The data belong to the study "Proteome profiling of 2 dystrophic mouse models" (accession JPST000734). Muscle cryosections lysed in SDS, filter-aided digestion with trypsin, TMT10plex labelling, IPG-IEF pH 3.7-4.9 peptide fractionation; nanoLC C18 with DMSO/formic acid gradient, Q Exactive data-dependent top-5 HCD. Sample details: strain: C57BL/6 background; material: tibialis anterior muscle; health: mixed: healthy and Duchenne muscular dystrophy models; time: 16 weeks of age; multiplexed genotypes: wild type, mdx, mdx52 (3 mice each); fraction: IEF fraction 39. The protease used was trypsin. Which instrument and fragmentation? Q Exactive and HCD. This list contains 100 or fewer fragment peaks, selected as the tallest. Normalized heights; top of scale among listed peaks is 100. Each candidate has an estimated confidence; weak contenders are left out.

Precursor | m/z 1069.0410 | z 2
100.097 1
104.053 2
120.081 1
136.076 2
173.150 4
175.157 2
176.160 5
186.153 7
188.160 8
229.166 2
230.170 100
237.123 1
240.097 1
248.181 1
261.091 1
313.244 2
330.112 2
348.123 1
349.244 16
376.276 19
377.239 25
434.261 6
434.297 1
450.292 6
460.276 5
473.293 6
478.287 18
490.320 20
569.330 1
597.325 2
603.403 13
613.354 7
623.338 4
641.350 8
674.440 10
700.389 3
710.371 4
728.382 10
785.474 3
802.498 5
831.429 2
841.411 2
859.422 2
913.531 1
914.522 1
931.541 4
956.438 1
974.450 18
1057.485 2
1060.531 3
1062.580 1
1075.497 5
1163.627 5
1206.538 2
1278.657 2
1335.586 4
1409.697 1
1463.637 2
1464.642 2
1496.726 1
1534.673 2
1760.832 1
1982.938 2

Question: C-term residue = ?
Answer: Lysine, symbol K.

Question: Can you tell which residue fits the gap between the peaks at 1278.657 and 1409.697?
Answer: The gap is 131.040, which matches methionine (M), residue mass 131.040.

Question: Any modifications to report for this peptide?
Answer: Yes, it bears a TMT 6/10/11-plex tag on the N-terminus and a TMT 6/10/11-plex tag on K14.

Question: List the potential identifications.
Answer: (tmt)-FTYSMDTMEQALNK(tmt)
Certainty: 99%

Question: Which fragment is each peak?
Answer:
  104.053 imm(M)
  120.081 imm(F)
  136.076 imm(Y)
  230.170 cleaved tag
  261.091 int ME
  330.112 int MDT-H2O
  348.123 int MDT
  349.244 a1
  376.276 y1
  377.239 b1
  450.292 a2
  460.276 b2-H2O
  473.293 y2-NH3
  478.287 b2
  490.320 y2
  603.403 y3
  613.354 a3
  623.338 b3-H2O
  641.350 b3
  674.440 y4
  700.389 a4
  710.371 b4-H2O
  728.382 b4
  785.474 y5-NH3
  802.498 y5
  831.429 a5
  841.411 b5-H2O
  859.422 b5
  913.531 y6-H2O
  914.522 y6-NH3
  931.541 y6
  956.438 b6-H2O
  974.450 b6
  1057.485 b7-H2O
  1060.531 prec-NH3 2+
  1062.580 y7
  1075.497 b7
  1163.627 y8
  1206.538 b8
  1278.657 y9
  1335.586 b9
  1409.697 y10
  1463.637 b10
  1464.642 b10 iso1
  1496.726 y11
  1534.673 b11
  1760.832 y13

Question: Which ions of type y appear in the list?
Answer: y1, y2, y3, y4, y5, y6, y7, y8, y9, y10, y11 and y13.

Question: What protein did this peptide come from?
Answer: Nebulin (Neb, A0A571BF58), residues 1720 to 1733.

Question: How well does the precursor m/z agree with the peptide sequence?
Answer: The expected m/z is 1069.0391, making the error +1.7 ppm.